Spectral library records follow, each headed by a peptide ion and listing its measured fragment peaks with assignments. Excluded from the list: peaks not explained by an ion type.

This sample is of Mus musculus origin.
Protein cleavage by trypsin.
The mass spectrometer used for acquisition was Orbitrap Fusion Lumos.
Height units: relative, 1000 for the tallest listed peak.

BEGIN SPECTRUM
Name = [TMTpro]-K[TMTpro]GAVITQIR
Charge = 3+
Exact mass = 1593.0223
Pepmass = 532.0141
n;m/z;intensidad;asignación
1;1289.8296;199;b7-NH3
2;857.5237;745;y8
3;729.4706;194;y6
4;645.9161;393;b7-NH3 2+ M+1
5;645.4124;358;b7-NH3 2+
6;630.3990;319;y5
7;581.3876;173;b6-NH3 2+
8;539.3701;133;b5 2+
9;517.3111;232;y4
10;482.8225;363;b4 2+
11;433.2861;604;b3 2+
12;369.2603;332;b1 2+
13;305.2156;580;cleaved tag
14;175.1196;1000;y1
15;158.0935;174;y1-NH3
16;101.0716;165;immonium Q
END SPECTRUM
How sure: fairly confident